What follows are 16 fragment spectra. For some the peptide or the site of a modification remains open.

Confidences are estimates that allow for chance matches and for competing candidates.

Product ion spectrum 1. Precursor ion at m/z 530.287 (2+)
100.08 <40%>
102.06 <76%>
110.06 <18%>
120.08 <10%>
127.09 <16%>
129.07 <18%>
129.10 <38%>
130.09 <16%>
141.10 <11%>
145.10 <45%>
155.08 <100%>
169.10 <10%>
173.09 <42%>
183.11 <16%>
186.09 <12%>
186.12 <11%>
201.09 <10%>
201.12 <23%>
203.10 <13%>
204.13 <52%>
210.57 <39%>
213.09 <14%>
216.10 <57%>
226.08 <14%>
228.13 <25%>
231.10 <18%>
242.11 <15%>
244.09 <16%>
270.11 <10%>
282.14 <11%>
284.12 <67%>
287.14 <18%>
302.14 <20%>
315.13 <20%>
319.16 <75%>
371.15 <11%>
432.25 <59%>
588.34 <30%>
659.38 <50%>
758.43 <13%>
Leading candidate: ATEVAGVID(+57.02)K (weak, 50%); else ATEVAGVIDK(+57.02) (very weak, 25%)
What each peak is (top candidate):
102.06: Imm-E
129.07: AG internal
129.10: y1-H2O
130.09: y1-NH3
145.10: a2
155.08: b2-H2O
173.09: b2
203.10: TE-CO internal
213.09: TE-H2O internal
228.13: VAG internal
231.10: TE internal
284.12: b3-H2O
302.14: b3
319.16: y2
432.25: y3
588.34: y5
659.38: y6
758.43: y7

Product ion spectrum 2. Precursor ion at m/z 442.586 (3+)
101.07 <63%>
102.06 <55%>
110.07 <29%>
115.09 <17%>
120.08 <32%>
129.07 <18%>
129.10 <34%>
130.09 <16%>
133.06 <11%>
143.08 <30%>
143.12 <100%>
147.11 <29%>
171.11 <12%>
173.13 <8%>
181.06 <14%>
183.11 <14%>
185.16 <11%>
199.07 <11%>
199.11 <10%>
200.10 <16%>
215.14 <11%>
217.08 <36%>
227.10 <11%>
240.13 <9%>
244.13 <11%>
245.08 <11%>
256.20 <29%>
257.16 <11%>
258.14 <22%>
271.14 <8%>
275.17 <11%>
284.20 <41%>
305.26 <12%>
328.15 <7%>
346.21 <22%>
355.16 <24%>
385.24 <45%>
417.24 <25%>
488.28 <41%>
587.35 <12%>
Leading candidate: (+57.02)-ILTPEQVAAAQK (strong, 85%)
What each peak is:
101.07: Imm-Q
102.06: Imm-E
115.09: AA-CO internal
129.10: y1-H2O
130.09: y1-NH3
143.08: AA internal
143.12: a1
147.11: y1
171.11: b1
199.11: TP internal
200.10: AQ internal
215.14: LT internal
227.10: PE internal
256.20: a2
257.16: y2-H2O
258.14: y2-NH3
271.14: AAQ internal
275.17: y2
284.20: b2
328.15: TPE internal
346.21: y3
355.16: PEQ internal
385.24: b3
417.24: y4
488.28: y5
587.35: y6

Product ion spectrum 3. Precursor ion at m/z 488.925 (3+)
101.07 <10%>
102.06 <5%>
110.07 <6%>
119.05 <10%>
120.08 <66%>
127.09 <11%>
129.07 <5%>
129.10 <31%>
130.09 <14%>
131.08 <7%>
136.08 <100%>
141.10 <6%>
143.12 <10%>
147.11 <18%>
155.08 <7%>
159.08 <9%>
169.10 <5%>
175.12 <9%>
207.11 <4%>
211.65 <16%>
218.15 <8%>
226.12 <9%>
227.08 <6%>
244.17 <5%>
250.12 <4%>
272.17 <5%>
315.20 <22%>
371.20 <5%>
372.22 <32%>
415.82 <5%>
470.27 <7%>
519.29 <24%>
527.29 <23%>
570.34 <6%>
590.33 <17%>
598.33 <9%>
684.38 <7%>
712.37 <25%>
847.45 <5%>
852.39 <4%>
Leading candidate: (+42.01)-RATVGANYAFGPAK (moderate, 80%)
What each peak is:
101.07: GA-CO internal
120.08: Imm-F
127.09: GP-CO internal
129.07: GA internal
129.10: y1-H2O
130.09: y1-NH3
136.08: Imm-Y
141.10: PA-CO internal
147.11: y1
155.08: GP internal
169.10: PA internal
218.15: y2
226.12: GPA internal
315.20: y3
371.20: b3
372.22: y4
470.27: b4
519.29: y5
527.29: b5
570.34: a6
590.33: y6
598.33: b6
684.38: a7
712.37: b7

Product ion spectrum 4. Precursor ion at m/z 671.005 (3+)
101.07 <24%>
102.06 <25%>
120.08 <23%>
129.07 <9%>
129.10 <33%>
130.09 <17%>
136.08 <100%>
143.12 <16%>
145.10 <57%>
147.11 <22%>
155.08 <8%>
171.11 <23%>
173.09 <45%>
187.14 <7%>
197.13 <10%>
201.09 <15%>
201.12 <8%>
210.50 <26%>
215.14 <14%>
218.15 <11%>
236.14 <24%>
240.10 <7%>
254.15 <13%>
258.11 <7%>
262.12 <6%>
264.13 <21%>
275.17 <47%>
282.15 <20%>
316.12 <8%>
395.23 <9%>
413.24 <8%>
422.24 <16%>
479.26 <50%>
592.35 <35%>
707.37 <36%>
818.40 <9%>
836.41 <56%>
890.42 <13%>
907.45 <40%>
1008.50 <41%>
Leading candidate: EK(+42.01)IEQYGLTAEDLGFGAK (moderate, 70%); else (+42.01)-EKIEQYGLTAEDLGFGAK (very weak, 15%)
What each peak is (top candidate):
101.07: Imm-Q
102.06: a1
120.08: Imm-F
129.07: GA internal
129.10: y1-H2O
130.09: y1-NH3
136.08: Imm-Y
143.12: Imm-K(ac)
145.10: TA-CO internal
147.11: y1
155.08: TA-H2O internal
171.11: GL internal
173.09: TA internal
187.14: LT-CO internal
197.13: LT-H2O internal
201.09: AE internal
201.12: y2-NH3
215.14: LT internal
218.15: y2
240.10: EQ-H2O internal
258.11: EQ internal
262.12: GFG internal
275.17: y3
282.15: b2-H2O
316.12: AED internal
395.23: b3-H2O
413.24: b3
422.24: y4
479.26: y5
592.35: y6
707.37: y7
818.40: y8-H2O
836.41: y8
890.42: b7
907.45: y9
1008.50: y10

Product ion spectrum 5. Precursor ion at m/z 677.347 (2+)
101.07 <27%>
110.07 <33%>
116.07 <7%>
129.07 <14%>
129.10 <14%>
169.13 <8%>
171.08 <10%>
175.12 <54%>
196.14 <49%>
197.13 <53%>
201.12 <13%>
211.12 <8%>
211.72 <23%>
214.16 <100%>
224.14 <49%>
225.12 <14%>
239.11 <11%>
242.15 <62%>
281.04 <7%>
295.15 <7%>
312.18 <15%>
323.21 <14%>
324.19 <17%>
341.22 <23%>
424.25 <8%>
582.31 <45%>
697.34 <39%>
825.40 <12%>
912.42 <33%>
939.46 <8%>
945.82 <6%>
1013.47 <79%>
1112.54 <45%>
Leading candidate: QLVTSQN(+0.98)GNVHR (very strong, 99%)
What each peak is:
101.07: a1
110.07: Imm-H
175.12: y1
201.12: VT internal
214.16: a2
224.14: b2-H2O
225.12: b2-NH3
242.15: b2
295.15: y2-NH3
312.18: y2
323.21: b3-H2O
324.19: b3-NH3
341.22: b3
582.31: y5
697.34: y6
825.40: y7
912.42: y8
1013.47: y9
1112.54: y10

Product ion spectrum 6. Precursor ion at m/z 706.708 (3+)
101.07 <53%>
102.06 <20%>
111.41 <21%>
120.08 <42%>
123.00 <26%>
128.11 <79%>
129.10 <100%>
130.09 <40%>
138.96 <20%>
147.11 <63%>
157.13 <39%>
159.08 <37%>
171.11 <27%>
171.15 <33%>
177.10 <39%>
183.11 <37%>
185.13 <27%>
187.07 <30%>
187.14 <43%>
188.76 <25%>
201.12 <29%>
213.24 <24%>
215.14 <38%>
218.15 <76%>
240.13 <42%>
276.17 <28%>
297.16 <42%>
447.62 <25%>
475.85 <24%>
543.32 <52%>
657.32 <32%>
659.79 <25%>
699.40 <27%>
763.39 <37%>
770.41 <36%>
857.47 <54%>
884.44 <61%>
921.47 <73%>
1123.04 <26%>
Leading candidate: (+42.01)-SKAEQALNVTLSAIM(+15.99)DAVAK (weak, 40%)
What each peak is:
101.07: Imm-Q
102.06: a1
129.10: y1-H2O
130.09: y1-NH3
147.11: y1
201.12: y2-NH3
218.15: y2
240.13: b2-H2O
657.32: b6
699.40: y7-CH4SO
763.39: y7
857.47: y9-CH4SO
884.44: b8
921.47: y9

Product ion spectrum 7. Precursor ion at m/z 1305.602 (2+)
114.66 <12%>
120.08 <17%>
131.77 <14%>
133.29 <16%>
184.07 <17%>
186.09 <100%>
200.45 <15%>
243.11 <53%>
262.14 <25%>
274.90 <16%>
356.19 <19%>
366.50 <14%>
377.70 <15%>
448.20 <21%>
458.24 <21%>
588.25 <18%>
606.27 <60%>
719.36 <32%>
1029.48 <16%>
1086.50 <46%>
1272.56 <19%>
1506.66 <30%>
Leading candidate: NAGLNFDTSAISFAN(+0.98)GYFLGTGEDK (strong, 90%)
What each peak is:
120.08: Imm-F
186.09: b2
243.11: b3
262.14: y2
356.19: b4
448.20: y4
588.25: y6-H2O
606.27: y6
719.36: y7
1029.48: y9
1086.50: y10
1272.56: y12
1506.66: y14

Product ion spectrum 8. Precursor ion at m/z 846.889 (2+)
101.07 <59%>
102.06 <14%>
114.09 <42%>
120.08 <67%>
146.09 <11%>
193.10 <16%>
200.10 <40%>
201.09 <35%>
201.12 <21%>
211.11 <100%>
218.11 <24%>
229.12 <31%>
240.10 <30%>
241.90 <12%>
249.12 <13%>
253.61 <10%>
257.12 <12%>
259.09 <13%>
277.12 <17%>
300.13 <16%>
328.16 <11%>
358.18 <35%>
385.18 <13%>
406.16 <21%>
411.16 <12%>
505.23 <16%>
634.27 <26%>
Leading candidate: (+42.01)-VSFEELTAEGNQQQA (very weak, 35%)
What each peak is:
101.07: Imm-Q
102.06: Imm-E
114.09: a1
120.08: Imm-F
200.10: y2-H2O
201.09: y2-NH3
201.12: a2
211.11: b2-H2O
218.11: y2
229.12: b2
249.12: FE-CO internal
257.12: QQ internal
259.09: EE internal
277.12: FE internal
300.13: GNQ internal
328.16: y3-H2O
358.18: b3-H2O
385.18: QQQ internal
406.16: FEE internal
505.23: b4
634.27: b5

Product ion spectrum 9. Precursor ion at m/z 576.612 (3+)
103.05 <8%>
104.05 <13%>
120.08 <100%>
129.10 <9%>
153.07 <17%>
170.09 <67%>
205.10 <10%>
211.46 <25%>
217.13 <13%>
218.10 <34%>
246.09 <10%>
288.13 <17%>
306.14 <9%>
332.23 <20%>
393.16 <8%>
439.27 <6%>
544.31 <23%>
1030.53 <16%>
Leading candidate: NMFGTFPFNQPDK(+57.02)K (weak, 40%)
What each peak is:
104.05: Imm-M
120.08: Imm-F
129.10: y1-H2O
205.10: FG internal
218.10: a2
246.09: b2
288.13: FGT-H2O internal
306.14: FGT internal
332.23: y2
393.16: b3
544.31: y4
1030.53: y8

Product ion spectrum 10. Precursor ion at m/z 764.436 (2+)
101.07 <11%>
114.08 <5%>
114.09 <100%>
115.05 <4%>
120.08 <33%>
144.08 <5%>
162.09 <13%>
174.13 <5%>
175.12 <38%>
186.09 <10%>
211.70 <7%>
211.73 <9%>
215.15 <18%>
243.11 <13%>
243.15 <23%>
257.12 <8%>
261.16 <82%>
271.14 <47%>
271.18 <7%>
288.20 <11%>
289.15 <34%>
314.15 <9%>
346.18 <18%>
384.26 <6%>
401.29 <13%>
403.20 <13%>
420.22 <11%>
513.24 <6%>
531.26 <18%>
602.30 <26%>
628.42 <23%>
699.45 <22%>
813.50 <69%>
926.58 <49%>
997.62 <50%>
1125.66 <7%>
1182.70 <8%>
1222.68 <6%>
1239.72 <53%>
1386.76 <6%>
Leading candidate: (+42.01)-VFGGQAINAGGIIIR (strong, 85%)
What each peak is:
101.07: Imm-Q
114.09: a1
115.05: GG internal
120.08: Imm-F
175.12: y1
186.09: GQ internal
243.11: GGQ internal
257.12: GQA internal
261.16: a2
271.14: b2-H2O
271.18: y2-NH3
288.20: y2
289.15: b2
314.15: GGQA internal
346.18: b3
384.26: y3-NH3
401.29: y3
403.20: b4
513.24: b5-H2O
531.26: b5
602.30: b6
628.42: y6
699.45: y7
813.50: y8
926.58: y9
997.62: y10
1125.66: y11
1182.70: y12
1222.68: y13-NH3
1239.72: y13

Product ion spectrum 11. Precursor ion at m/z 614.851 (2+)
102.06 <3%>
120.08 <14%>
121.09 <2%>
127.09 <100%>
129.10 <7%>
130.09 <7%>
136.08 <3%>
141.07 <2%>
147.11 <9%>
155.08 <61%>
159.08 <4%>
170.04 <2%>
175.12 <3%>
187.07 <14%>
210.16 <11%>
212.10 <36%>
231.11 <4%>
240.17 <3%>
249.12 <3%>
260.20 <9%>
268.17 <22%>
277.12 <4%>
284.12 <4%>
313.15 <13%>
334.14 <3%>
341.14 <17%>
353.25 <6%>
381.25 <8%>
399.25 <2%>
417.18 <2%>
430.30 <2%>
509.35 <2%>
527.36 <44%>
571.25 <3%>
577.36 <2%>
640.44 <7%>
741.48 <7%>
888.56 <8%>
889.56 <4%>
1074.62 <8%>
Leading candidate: (+26.02)-GAGEFTLPGLLK (strong, 90%)
What each peak is:
102.06: Imm-E
120.08: Imm-F
121.09: Imm-F isotope
127.09: a2
129.10: y1-H2O
130.09: y1-NH3
147.11: y1
155.08: b2
159.08: GE-CO internal
187.07: GE internal
212.10: b3
231.11: FT-H2O internal
249.12: FT internal
260.20: y2
268.17: LPG internal
277.12: EF internal
313.15: a4
334.14: GEF internal
341.14: b4
381.25: LPGL internal
430.30: y4
527.36: y5
571.25: b6-H2O
640.44: y6
741.48: y7
888.56: y8
1074.62: y10

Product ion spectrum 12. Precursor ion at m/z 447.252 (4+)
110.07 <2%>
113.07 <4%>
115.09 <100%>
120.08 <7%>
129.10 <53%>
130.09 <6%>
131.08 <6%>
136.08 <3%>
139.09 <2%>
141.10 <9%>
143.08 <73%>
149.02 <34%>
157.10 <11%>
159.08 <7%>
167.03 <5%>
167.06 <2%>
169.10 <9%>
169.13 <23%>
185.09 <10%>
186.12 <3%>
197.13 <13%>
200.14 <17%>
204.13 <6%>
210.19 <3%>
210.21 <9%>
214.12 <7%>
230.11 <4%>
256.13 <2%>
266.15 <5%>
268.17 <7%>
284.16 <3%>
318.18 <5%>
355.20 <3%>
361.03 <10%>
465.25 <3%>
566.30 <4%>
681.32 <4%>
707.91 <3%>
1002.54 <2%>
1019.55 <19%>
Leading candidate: no confident match

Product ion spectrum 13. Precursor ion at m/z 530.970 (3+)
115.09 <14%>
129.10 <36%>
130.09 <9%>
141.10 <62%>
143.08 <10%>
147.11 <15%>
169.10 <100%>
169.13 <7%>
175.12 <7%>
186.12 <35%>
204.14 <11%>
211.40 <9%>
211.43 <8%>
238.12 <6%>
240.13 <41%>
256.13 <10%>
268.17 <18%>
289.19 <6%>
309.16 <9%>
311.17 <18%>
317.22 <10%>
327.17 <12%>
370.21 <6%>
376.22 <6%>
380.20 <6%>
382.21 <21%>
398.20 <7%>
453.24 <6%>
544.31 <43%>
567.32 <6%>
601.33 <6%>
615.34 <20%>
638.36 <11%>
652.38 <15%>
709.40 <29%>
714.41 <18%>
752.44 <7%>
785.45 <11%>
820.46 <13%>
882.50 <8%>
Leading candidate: AAAK(+57.02)PAAAPAVAPASAAK (weak, 40%); else (+57.02)-AAAKPAAAPAVAPASAAK (very weak, 35%)
What each peak is (top candidate):
115.09: a2
129.10: y1-H2O
130.09: y1-NH3
141.10: PA-CO internal
143.08: b2
147.11: y1
169.10: PA internal
186.12: a3
238.12: PAS-H2O internal
240.13: b5-NH3²⁺
256.13: PAS internal
268.17: PAV internal
289.19: y3
311.17: b7-NH3²⁺
327.17: APAS internal
376.22: y4
382.21: b4-NH3
398.20: PASAA internal
544.31: y6
567.32: b6
615.34: y7
638.36: b7
709.40: b8
714.41: y8
785.45: y9
882.50: y10

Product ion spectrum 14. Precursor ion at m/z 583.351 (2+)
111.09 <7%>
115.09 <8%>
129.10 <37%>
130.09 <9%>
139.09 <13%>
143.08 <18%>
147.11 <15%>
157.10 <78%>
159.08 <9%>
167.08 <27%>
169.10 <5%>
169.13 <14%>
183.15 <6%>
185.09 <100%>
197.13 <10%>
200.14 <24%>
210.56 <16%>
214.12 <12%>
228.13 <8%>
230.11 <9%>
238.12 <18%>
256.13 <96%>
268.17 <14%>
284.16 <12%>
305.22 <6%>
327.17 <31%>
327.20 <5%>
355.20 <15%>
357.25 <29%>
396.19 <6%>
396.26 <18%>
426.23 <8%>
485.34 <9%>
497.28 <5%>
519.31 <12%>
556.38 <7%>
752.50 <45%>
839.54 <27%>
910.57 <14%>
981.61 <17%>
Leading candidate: (+42.01)-AAAASPVAKPLK (moderate, 75%)
What each peak is:
115.09: AA-CO internal
129.10: y1-H2O
130.09: y1-NH3
143.08: AA internal
147.11: y1
157.10: a2
159.08: AS internal
167.08: b2-H2O
169.13: PV-CO internal
185.09: b2
197.13: PV internal
200.14: AK internal
214.12: AAA internal
228.13: a3
230.11: AAS internal
238.12: b3-H2O
256.13: b3
268.17: PVA internal
327.17: b4
355.20: ASPV internal
357.25: y3
396.19: b5-H2O
396.26: PVAK internal
485.34: y4
556.38: y5
752.50: y7
839.54: y8
910.57: y9
981.61: y10

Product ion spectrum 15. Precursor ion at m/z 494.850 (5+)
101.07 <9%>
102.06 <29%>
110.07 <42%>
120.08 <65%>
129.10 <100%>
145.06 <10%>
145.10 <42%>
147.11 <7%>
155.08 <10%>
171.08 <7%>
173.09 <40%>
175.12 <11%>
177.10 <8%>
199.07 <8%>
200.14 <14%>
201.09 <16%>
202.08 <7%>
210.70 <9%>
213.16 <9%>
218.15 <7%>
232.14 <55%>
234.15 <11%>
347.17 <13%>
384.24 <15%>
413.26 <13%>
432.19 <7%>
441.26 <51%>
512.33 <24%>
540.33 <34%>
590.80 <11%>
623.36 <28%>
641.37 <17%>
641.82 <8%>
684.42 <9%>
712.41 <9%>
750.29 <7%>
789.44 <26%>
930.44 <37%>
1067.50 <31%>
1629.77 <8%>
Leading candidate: RVQGVTAESGGFTIHPNTDRN(+0.98)GR (very strong, 99%)
What each peak is:
101.07: Imm-Q
102.06: Imm-E
110.07: Imm-H
120.08: b2-NH3²⁺
145.06: SG internal
145.10: TA-CO internal
155.08: TA-H2O internal
173.09: TA internal
175.12: y1
201.09: AE internal
202.08: SGG internal
232.14: y2
347.17: y3
384.24: b3
413.26: a4
441.26: b4
512.33: a5
540.33: b5
590.80: y10²⁺
623.36: b6-H2O
641.37: b6
684.42: a7
712.41: b7
930.44: y8
1067.50: y9
1629.77: y15

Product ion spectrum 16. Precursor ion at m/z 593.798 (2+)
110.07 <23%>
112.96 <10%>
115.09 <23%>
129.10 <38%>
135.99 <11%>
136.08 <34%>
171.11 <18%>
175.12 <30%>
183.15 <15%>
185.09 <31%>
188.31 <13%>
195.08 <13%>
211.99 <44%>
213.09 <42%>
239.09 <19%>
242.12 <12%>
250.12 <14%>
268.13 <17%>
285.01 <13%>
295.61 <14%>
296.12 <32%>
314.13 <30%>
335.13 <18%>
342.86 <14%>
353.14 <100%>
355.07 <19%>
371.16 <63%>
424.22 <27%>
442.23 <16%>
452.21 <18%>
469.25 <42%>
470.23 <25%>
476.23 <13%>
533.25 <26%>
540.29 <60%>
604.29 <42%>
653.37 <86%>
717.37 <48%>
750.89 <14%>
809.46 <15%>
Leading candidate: (+26.02)-EGTGVIAGGPM(+15.99)R (strong, 85%)
What each peak is:
175.12: y1
185.09: a2
195.08: b2-H2O
213.09: b2
296.12: b3-H2O
314.13: b3
353.14: b4-H2O
371.16: b4
452.21: b5-H2O
469.25: y5-CH4SO
476.23: y4
533.25: y5
540.29: y6-CH4SO
604.29: y6
653.37: y7-CH4SO
717.37: y7
809.46: y9-CH4SO

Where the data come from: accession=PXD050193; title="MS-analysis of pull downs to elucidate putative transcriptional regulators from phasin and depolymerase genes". The sample derives from Cupriavidus necator H16. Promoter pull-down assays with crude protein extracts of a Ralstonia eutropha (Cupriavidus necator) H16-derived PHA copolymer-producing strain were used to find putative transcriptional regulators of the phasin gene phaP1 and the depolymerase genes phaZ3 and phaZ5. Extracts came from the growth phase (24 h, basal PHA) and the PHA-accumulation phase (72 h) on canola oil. Proteins were subjected to digestion with trypsin. Tandem mass spectra were obtained on Q Exactive HF. Fragments with a clear isotope pattern were recalculated as singly charged ions.